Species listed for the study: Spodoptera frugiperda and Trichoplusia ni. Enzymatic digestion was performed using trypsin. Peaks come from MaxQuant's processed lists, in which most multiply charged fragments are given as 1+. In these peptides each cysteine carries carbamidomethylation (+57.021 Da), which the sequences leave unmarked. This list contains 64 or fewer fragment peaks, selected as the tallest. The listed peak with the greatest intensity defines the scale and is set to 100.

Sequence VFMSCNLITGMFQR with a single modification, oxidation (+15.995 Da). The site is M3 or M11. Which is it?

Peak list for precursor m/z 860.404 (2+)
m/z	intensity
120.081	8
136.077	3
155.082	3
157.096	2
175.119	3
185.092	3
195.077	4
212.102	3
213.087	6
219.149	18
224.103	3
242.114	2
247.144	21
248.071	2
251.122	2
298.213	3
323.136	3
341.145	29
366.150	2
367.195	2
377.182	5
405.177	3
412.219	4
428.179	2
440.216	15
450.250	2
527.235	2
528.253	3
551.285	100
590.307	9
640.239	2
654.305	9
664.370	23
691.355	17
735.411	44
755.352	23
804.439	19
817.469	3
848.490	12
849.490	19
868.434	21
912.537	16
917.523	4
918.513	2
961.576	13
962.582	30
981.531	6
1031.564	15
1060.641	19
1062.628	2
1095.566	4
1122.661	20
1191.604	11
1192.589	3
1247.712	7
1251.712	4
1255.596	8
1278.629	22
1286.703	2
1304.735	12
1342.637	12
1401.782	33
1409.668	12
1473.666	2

Position of the modification: M11. Written out: VFMSCNLITGM[+15.9949]FQR. M11 fits y6 at 755.352, y7 at 868.434 and y11 at 1342.637; the alternative, M3, fails to.

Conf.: confident, 99%
Fragment matches: 120.081 = imm. F, 175.119 = y1, 219.149 = a2, 247.144 = b2, 450.250 = y3, 590.307 = y5-CH4SO, 654.305 = y5, 691.355 = y6-CH4SO, 755.352 = y6, 804.439 = y7-CH4SO, 868.434 = y7, 917.523 = y8-CH4SO, 981.531 = y8, 1031.564 = y9-CH4SO, 1095.566 = y9, 1191.604 = y10-CH4SO, 1255.596 = y10, 1278.629 = y11-CH4SO, 1342.637 = y11, 1409.668 = y12-CH4SO, 1473.666 = y12